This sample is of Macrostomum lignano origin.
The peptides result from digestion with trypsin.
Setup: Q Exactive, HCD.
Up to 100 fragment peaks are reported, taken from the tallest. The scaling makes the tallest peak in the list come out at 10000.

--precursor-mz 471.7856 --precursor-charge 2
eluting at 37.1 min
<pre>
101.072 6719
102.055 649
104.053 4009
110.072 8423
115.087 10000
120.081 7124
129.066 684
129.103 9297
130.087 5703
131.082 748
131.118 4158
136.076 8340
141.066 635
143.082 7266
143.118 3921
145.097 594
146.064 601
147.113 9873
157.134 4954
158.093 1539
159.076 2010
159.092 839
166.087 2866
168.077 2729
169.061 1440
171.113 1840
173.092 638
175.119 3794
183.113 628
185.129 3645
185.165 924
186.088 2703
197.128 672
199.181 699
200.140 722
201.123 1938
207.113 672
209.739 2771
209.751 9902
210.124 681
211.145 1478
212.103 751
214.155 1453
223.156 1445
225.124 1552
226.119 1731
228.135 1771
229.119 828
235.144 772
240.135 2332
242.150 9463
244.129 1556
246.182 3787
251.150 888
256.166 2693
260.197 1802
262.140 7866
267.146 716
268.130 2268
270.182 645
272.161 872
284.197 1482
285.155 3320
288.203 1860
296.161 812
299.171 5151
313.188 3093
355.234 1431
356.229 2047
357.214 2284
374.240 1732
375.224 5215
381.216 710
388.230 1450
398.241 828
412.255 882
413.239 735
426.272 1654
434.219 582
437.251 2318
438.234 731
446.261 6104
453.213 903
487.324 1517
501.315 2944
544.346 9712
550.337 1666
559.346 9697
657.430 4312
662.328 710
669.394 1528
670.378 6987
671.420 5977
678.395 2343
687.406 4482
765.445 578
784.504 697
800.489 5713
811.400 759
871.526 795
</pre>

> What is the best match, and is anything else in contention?
1. AALQLALDK - secure

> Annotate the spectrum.
101.072 = immonium Q; 115.087 = a2; 129.103 = y1-H2O; 130.087 = y1-NH3; 143.082 = b2; 147.113 = y1; 244.129 = y2-H2O; 256.166 = b3; 262.140 = y2; 313.188 = int. ALQ; 355.234 = int. LQL; 357.214 = y3-H2O; 375.224 = y3; 413.239 = int. LALD; 426.272 = int. ALQL; 446.261 = y4; 550.337 = b6-H2O; 559.346 = y5; 669.394 = y6-H2O; 670.378 = y6-NH3; 687.406 = y6; 800.489 = y7; 871.526 = y8
Looks chimeric with: QGVLGIQVK (2+, m/z 471.29): 186.088 = b2; 246.182 = y2; 285.155 = b3; 374.240 = y3; 398.241 = b4; 487.324 = y4; 544.346 = y5; 657.430 = y6